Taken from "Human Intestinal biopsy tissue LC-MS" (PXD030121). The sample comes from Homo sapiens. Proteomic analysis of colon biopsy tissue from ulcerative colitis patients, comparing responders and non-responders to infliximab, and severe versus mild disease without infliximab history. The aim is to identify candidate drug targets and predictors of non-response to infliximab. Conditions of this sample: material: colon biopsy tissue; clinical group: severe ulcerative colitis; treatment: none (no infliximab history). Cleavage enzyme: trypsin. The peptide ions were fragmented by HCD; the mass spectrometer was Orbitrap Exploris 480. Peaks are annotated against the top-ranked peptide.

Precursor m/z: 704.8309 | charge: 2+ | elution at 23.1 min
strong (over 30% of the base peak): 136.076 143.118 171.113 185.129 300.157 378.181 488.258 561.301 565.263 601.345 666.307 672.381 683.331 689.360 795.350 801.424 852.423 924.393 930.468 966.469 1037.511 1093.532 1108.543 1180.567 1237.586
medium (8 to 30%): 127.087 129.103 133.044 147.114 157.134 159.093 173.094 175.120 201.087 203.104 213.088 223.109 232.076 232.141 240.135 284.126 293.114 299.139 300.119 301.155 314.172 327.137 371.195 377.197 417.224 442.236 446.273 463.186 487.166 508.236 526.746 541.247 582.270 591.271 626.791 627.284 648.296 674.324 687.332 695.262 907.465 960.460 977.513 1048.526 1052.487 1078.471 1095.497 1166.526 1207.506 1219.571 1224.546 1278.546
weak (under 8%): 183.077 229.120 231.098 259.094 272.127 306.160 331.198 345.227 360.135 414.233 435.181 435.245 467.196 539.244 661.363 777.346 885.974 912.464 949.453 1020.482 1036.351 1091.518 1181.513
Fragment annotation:
* 175.120 = y1
* 306.160 = y2
* 377.197 = y3
* 508.236 = y4
* 565.263 = y5
* 666.307 = y6
* 795.350 = y7
* 924.393 = y8
* 1095.497 = y9
* 1224.546 = y10
* 648.296 = y11^2+
* 185.129 = b2
* 314.172 = b3
* 777.346 = y7-H2O
* 1078.471 = y9-NH3
* 539.244 = y9-H2O^2+
* 1207.506 = y10-NH3
* 1278.546 = y11-NH3
* 157.134 = a2
Peptide call: LAEK[Carbamyl]EETGMAMR
Certainty: 0.90
Close rivals: none found
Chemical formula: C56H97N17O21S2; Monoisotopic mass: 1407.6486 Da; Cleavages seen: 11 of 11; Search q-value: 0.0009; Protein match: Protein-glutamine gamma-glutamyltransferase 2 (TGM2, P21980); Species: Homo sapiens; Order not fixed by the main ion series: none